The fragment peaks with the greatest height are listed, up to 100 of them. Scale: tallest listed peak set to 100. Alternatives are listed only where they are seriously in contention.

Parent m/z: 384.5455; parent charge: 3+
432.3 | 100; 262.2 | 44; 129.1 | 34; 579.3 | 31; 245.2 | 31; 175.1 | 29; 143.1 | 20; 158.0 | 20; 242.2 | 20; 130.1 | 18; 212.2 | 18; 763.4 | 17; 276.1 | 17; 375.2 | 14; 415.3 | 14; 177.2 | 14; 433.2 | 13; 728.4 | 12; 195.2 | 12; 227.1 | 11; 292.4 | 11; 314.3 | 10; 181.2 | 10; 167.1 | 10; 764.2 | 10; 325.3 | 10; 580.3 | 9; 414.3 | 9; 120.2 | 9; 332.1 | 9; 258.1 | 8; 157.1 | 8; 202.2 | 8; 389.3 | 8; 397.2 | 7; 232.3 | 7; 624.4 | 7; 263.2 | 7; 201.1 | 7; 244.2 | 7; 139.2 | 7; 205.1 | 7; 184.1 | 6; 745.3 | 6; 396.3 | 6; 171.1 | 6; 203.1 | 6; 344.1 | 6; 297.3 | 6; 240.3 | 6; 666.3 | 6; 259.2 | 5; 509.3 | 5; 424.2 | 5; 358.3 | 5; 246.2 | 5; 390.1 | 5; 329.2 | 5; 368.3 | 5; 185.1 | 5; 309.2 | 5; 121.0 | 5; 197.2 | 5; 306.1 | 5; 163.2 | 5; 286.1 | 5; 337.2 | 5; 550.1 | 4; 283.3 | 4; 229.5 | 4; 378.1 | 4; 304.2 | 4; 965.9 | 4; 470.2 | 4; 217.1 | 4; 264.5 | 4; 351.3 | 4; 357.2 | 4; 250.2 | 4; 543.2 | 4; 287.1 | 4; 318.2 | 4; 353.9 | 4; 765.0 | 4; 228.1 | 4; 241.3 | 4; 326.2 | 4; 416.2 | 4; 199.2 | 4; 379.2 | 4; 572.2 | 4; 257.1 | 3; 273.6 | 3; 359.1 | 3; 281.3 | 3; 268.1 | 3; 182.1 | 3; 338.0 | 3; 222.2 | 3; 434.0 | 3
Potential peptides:
1. LKM[+15.9949]PSFGLSR, 99%
Modifications: oxidation on M3 | Molecular formula: C51H86N14O14S | Theoretical neutral mass: 1150.6169 Da | Mass error: -1.9 ppm | Protein: Periaxin (Prx, O55103) | Position in protein: 1007-1016 | Observed mass: 1150.615 Da | Order not fixed by the main ion series: L1-K2
Peak assignments:
ion	m/z
y1+	175.1
y2+	262.2
y3+	375.2
y4+	432.3
y5+	579.3
y6+	666.3
y7+	763.4
b2+	242.2
b3+	389.3
b3++	195.2
y1-H2O+	157.1
y1-NH3+	158.0
y2-NH3+	245.2
y3-H2O+	357.2
y4-H2O+	414.3
y4-NH3+	415.3
imm(F)	120.2
y4-NH3+ isotope	416.2
y4+ isotope	433.2
y5+ isotope	580.3
y7+ isotope	764.2

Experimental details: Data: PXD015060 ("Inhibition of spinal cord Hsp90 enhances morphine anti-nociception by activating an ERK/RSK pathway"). In terms of species, the sample is from Mus musculus. The mass spectrometer was Orbitrap Fusion Lumos. The fragment scans are low resolution (about ±0.5 m/z).